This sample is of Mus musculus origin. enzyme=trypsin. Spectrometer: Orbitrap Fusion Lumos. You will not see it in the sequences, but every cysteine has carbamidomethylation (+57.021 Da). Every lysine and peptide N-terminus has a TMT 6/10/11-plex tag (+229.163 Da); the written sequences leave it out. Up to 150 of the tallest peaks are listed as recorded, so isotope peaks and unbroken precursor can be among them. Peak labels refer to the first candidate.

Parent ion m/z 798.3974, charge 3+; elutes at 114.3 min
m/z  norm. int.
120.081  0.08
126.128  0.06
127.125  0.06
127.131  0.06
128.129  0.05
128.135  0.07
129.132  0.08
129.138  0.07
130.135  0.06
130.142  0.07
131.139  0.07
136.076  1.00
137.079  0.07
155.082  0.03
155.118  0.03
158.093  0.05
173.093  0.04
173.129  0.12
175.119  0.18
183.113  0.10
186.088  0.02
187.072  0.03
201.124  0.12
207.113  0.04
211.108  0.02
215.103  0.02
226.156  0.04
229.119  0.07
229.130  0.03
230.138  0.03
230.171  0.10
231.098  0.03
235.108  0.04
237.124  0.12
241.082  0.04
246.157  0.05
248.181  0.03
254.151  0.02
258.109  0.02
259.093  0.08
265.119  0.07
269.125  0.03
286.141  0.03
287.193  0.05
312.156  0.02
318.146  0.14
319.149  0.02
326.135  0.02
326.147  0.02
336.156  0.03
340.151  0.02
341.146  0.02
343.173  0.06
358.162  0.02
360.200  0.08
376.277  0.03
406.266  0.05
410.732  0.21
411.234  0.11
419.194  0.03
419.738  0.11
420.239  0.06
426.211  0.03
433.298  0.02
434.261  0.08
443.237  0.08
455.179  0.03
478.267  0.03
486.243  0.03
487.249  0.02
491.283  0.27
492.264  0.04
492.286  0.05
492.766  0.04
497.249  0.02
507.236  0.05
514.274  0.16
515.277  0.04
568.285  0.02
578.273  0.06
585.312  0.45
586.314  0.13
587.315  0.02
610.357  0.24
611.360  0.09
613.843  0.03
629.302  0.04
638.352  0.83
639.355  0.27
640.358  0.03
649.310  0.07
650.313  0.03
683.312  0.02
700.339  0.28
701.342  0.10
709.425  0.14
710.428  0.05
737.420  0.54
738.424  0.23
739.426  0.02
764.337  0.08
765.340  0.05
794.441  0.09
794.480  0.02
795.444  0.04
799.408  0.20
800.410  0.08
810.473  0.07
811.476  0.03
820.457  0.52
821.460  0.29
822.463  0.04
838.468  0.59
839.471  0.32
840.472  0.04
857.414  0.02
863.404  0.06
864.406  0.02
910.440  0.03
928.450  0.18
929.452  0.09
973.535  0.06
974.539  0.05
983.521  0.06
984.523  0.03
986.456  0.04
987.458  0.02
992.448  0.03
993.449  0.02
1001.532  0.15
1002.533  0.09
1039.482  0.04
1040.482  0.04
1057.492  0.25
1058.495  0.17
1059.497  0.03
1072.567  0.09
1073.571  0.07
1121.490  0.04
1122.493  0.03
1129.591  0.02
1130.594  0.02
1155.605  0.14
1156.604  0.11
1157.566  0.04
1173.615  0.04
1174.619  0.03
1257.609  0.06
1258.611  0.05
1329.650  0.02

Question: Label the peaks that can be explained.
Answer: 175.119 -> y1 | 246.157 -> y2 | 360.200 -> y3 | 507.236 -> y4 | 578.273 -> y5 | 649.310 -> y6 | 764.337 -> y7 | 863.404 -> y8 | 992.448 -> y9 | 1121.490 -> y10 | 287.193 -> b1 | 434.261 -> b2 | 491.283 -> b3 | 638.352 -> b4 | 737.420 -> b5 | 838.468 -> b6 | 1001.532 -> b7 | 1072.567 -> b8 | 1173.615 -> b9 | 158.093 -> y1-NH3 | 229.130 -> y2-NH3 | 343.173 -> y3-NH3 | 443.237 -> y4-CH4SO | 514.274 -> y5-CH4SO | 585.312 -> y6-CH4SO | 700.339 -> y7-CH4SO | 799.408 -> y8-CH4SO | 928.450 -> y9-CH4SO | 1057.492 -> y10-CH4SO | 1257.609 -> y12-CH4SO | 820.457 -> b6-H2O | 983.521 -> b7-H2O | 1155.605 -> b9-H2O | 406.266 -> a2 | 610.357 -> a4 | 709.425 -> a5 | 810.473 -> a6 | 973.535 -> a7 | 155.082 -> int(AT-H2O) | 173.093 -> int(AT) | 173.129 -> int(VT-CO) | 183.113 -> int(VT-H2O) | 186.088 -> int(NA) | 187.072 -> int(DA) | 201.124 -> int(VT) | 207.113 -> int(YA-CO) | 211.108 -> int(VE-H2O) | 215.103 -> int(VD) | 229.119 -> int(VE) | 231.098 -> int(EE-CO) | 235.108 -> int(YA) | 237.124 -> int(TY-CO) | 241.082 -> int(EE-H2O) | 258.109 -> int(DAA) | 259.093 -> int(EE) | 265.119 -> int(TY) | 286.141 -> int(VDA) | 318.146 -> int(TYA-H2O) | 336.156 -> int(TYA) | 340.151 -> int(VEE-H2O) | 358.162 -> int(VEE) | 120.081 -> Imm-F | 136.076 -> Imm-Y | 230.171 -> cleaved tag | 126.128 -> reporter ion | 127.125 -> reporter ion | 127.131 -> reporter ion | 128.129 -> reporter ion | 128.135 -> reporter ion | 129.132 -> reporter ion | 129.138 -> reporter ion | 130.135 -> reporter ion | 130.142 -> reporter ion | 131.139 -> reporter ion | 137.079 -> Imm-Y 13C | 319.149 -> int(TYA-H2O) 13C | 492.286 -> b3 13C | 515.277 -> y5-CH4SO 13C | 586.314 -> y6-CH4SO 13C | 587.315 -> y6-CH4SO 13C2 | 611.360 -> a4 13C | 639.355 -> b4 13C | 640.358 -> b4 13C2 | 650.313 -> y6 13C | 701.342 -> y7-CH4SO 13C | 710.428 -> a5 13C | 738.424 -> b5 13C | 739.426 -> b5 13C2 | 765.340 -> y7 13C | 800.410 -> y8-CH4SO 13C | 811.476 -> a6 13C | 821.460 -> b6-H2O 13C | 822.463 -> b6-H2O 13C2 | 839.471 -> b6 13C | 840.472 -> b6 13C2 | 864.406 -> y8 13C | 929.452 -> y9-CH4SO 13C | 974.539 -> a7 13C | 984.523 -> b7-H2O 13C | 993.449 -> y9 13C | 1002.533 -> b7 13C | 1058.495 -> y10-CH4SO 13C | 1059.497 -> y10-CH4SO 13C2 | 1073.571 -> b8 13C | 1122.493 -> y10 13C | 1156.604 -> b9-H2O 13C | 1174.619 -> b9 13C | 1258.611 -> y12-CH4SO 13C

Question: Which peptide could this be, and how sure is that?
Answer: GFGFVTYATVEEVDAAM[Oxidation]NAR
Assignment confidence: 0.99